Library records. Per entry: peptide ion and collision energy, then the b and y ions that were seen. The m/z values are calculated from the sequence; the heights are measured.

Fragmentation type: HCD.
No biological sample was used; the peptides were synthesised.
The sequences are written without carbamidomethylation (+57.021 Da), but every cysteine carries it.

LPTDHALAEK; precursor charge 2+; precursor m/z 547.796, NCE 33
```text
147.113|478 [y1]
211.144|56 [b2]
276.155|13 [y2]
334.690|24 [y6++]
347.193|52 [y3]
392.203|16 [y7++]
410.222|11 [b8++]
427.219|25 [b4]
442.727|79 [y8++]
460.277|44 [y4]
491.254|999 [y9++]
531.314|57 [y5]
564.278|17 [b5]
635.315|69 [b6]
668.373|87 [y6]
748.399|25 [b7]
783.400|79 [y7]
819.436|28 [b8]
884.447|179 [y8]
981.500|88 [y9]
```

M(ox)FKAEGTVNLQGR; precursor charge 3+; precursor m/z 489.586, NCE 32
```text
175.119|250 [y1]
232.140|179 [y2]
237.145|18 [y4++]
295.111|35 [b2]
360.199|412 [y3]
391.181|26 [b7++]
423.206|38 [b3]
473.283|419 [y4]
487.257|73 [y9++]
494.243|23 [b4]
554.279|20 [b10++]
587.326|999 [y5]
623.286|56 [b5]
680.307|78 [b6]
686.394|139 [y6]
781.355|254 [b7]
787.442|14 [y7]
844.464|21 [y8]
880.423|44 [b8]
994.466|43 [b9]
```

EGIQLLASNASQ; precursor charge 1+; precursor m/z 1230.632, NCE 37
```text
147.076|307 [y1]
187.071|480 [b2]
234.108|343 [y2]
300.155|939 [b3]
305.146|61 [y3]
419.188|31 [y4]
428.214|999 [b4]
541.298|545 [b5]
654.382|98 [b6]
725.419|38 [b7]
```

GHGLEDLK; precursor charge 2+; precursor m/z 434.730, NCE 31
```text
147.113|526 [y1]
195.088|999 [b2]
252.109|227 [b3]
260.197|957 [y2]
365.193|102 [b4]
375.224|100 [y3]
406.219|167 [y7++]
494.236|81 [b5]
504.266|77 [y4]
609.263|425 [b6]
617.350|72 [y5]
674.372|687 [y6]
722.347|70 [b7]
```

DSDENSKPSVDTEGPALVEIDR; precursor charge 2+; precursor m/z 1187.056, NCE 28
```text
175.119|174 [y1]
203.066|20 [b2]
290.146|48 [y2]
318.093|55 [b3]
403.230|70 [y3]
447.136|92 [b4]
532.273|152 [y4]
561.179|146 [b5]
631.341|87 [y5]
648.211|336 [b6]
744.425|44 [y6]
776.306|169 [b7]
799.407|54 [y15++]
863.455|138 [y16++]
873.358|35 [b8]
906.971|74 [y17++]
912.515|80 [y8]
963.992|120 [y18++]
969.536|261 [y9]
1028.513|149 [y19++]
1059.459|65 [b10]
1086.027|35 [y20++]
1098.579|43 [y10]
1129.543|189 [y21++]
1174.486|164 [b11]
1199.627|287 [y11]
1314.654|182 [y12]
1404.576|43 [b13]
1413.722|39 [y13]
1461.598|31 [b14]
1500.754|49 [y14]
1597.807|999 [y15]
```